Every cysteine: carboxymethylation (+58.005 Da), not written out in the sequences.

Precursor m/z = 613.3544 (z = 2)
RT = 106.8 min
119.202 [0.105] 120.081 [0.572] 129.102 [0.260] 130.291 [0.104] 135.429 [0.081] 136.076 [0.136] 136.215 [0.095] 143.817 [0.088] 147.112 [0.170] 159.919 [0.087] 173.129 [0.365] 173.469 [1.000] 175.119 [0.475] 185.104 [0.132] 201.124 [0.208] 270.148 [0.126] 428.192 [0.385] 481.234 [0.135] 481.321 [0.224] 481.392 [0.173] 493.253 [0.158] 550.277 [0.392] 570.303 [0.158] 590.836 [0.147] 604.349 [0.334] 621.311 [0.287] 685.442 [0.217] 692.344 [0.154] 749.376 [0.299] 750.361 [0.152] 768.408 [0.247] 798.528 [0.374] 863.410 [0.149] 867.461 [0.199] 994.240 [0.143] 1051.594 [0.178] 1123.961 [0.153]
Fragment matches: 175.119 [y1 +R], 685.442 [y6], 798.528 [y7 +L], 185.104 [b1 +[+27.9949]-R], 428.192 [b3 +QD], 768.408 [b6 +LLN], 867.461 [b7 +V], 1051.594 [b9 +LA], 604.349 [precursor-H2O++]
Possible peptides:
  [+27.9949]-RQDLLNVLAR (likely)

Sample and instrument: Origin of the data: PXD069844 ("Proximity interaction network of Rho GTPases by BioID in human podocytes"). Sample: Homo sapiens. Experimental condition: material: immortalized podocytes, streptavidin pulldown; treatment: BioID bait Rac1; genotype: wild type. Peptides were produced with trypsin as the protease. Instrument | Orbitrap Fusion.